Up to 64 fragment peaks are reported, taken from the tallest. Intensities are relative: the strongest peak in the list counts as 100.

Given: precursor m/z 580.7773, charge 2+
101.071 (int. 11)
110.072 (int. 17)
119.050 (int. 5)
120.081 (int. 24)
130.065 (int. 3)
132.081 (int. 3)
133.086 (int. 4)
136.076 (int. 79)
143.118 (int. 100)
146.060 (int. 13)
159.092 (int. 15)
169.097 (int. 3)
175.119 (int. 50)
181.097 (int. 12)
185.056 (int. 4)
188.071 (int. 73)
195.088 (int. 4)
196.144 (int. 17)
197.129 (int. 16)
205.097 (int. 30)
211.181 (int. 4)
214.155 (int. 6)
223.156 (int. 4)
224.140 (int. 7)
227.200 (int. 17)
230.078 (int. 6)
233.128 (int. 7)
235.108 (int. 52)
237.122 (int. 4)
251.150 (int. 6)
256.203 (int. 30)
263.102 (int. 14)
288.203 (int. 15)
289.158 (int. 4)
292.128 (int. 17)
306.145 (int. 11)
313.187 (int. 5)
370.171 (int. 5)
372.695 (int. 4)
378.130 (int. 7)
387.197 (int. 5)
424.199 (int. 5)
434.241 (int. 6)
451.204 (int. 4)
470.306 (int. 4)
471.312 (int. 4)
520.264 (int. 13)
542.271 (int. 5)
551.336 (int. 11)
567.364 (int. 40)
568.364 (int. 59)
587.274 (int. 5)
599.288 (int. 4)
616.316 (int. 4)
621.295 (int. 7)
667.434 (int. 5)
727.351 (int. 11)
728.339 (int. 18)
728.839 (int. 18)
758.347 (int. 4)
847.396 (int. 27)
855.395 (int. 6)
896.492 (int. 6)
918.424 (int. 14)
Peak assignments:
| m/z | ion |
|---|---|
| 101.07 | Q immonium |
| 110.07 | H immonium |
| 136.08 | Y immonium |
| 159.09 | W immonium |
| 205.10 | y1 |
| 292.13 | b2 |
| 306.15 | y2 |
| 387.20 | b3-H2O |
| 451.20 | internal HGQQ |
| 542.27 | b4 |
| 599.29 | b5 |
| 727.35 | b6 |
Top hit: YQLHGQQTW
ID confidence: likely
Observed mass: 1159.540 Da

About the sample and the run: Sample: Canis lupus familiaris. enzyme=trypsin. Instrument used: Q Exactive.